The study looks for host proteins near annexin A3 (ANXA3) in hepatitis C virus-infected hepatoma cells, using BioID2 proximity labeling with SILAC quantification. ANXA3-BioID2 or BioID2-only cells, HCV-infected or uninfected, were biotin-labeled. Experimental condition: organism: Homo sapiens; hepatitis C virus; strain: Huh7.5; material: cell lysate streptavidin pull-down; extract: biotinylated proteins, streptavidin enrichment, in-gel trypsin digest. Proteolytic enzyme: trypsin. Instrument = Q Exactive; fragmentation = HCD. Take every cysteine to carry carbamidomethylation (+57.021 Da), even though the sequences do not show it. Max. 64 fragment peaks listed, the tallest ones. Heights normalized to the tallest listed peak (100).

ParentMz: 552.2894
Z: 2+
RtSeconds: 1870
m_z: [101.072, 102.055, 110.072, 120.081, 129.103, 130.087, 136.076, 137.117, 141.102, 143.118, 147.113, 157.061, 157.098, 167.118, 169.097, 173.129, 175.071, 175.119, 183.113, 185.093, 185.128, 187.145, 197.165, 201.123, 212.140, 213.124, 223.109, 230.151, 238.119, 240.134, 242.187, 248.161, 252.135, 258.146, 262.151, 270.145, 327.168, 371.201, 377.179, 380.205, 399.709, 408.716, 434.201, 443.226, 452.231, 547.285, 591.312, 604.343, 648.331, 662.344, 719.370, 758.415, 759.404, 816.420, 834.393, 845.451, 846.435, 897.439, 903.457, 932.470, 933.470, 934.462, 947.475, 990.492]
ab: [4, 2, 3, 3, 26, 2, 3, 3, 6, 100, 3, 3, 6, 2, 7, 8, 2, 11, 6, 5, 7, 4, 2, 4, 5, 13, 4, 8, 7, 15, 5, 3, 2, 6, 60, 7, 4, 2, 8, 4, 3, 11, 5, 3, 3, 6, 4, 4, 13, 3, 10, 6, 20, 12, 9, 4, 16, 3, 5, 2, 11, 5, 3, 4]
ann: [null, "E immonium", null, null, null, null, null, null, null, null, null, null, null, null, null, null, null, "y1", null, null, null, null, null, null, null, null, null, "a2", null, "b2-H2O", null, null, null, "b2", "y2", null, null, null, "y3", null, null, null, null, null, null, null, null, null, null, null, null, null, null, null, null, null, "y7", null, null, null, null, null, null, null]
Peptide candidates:
- KELENLDSR (98%)
PTMs: none | Calculated mass: 1102.5619 Da | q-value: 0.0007 | Protein match: MutS protein homolog 5 (MSH5, O43196) | Protein positions: 423-431 | Residues whose order the peaks leave open: K1-E2, L3-L6